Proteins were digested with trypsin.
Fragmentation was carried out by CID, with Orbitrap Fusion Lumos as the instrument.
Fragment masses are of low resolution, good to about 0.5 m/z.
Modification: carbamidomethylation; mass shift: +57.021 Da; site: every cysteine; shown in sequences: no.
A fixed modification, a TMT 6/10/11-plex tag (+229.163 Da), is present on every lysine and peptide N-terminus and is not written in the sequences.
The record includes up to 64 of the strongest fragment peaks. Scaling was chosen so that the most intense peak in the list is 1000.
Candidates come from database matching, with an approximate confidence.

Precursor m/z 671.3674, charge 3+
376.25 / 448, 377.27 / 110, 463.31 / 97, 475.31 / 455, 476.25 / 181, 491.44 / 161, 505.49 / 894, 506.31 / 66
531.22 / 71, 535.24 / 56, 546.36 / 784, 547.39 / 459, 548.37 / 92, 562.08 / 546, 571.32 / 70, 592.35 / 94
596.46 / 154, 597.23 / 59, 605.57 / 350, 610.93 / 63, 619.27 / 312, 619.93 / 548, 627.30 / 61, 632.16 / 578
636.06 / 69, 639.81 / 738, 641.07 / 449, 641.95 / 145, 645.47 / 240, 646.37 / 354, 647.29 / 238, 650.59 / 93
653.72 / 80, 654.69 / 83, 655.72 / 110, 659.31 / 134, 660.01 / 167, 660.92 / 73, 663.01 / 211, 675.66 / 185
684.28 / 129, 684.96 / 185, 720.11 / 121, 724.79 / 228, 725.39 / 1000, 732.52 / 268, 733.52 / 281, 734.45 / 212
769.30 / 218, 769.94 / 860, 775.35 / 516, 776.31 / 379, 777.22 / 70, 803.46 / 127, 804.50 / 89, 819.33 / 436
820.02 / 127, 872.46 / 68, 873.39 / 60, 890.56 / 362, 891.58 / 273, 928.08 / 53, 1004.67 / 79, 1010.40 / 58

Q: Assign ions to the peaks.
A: b(6)(2+) = 505.49; y(3) = 546.36; b(4) = 775.35; y(2) = 475.31; b(9)(2+) = 641.07; y(1) = 376.25; b(13)(2+) = 819.33; y(7) = 890.56; b(3) = 646.37; b(8)(2+) = 605.57; y(10)(2+) = 619.27; y(5) = 732.52; y(4) = 645.47; b(12)(2+) = 769.30; y(2) iso1 = 476.25; b(8)-H2O(2+) = 596.46; b(10)(2+) or y(11)(2+) = 684.28; y(6) = 803.46; y(1) iso1 = 377.27; b(2) = 531.22; y(9)(2+) = 571.32; b(5) = 872.46

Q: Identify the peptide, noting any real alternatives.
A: WDDEPHISASVAVK
Est. probability: 0.99
Could also be: none close

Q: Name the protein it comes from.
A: Zinc finger protein 638 (ZNF638, Q14966), residues 104 to 117.

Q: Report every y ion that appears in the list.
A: y1, y2, y3, y4, y5, y6, y7, y9 and y10.

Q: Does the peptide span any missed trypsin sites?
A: Missed cleavages: none.